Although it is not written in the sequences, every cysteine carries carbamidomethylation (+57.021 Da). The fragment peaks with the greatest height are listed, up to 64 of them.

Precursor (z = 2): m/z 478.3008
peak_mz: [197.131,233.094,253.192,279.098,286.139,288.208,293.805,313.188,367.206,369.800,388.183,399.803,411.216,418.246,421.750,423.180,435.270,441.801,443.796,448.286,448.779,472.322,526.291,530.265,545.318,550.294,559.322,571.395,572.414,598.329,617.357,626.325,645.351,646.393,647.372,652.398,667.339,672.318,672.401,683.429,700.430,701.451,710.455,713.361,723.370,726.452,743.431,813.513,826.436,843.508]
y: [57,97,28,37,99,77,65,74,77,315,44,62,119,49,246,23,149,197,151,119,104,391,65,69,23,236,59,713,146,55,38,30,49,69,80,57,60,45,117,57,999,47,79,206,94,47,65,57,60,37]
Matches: {"AALEVLALR": 0.99}
Precursor error: +0.9 ppm | Intensity explained: 36% | Bonds covered: 5 of 8 | Protein match: Transcriptional regulator, GntR family (BruAb1_1703, Q57BG2) | Residues: 95-103 | Organism: Brucella abortus | Order not fixed by the main ion series: L6-A7, L8-R9
Assigned peaks: y2 = 288.208 | y4 = 472.322 | y5 = 571.395 | y6 = 700.430 | y7 = 813.513

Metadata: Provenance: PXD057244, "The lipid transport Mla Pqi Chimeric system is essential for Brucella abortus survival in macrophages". The sample derives from Brucella abortus. The sample: material: cell lysate; extract: Strep-tag affinity pull-down of MpcA (MagStrep XT beads). The peptides result from digestion with trypsin. Acquired on timsTOF Pro.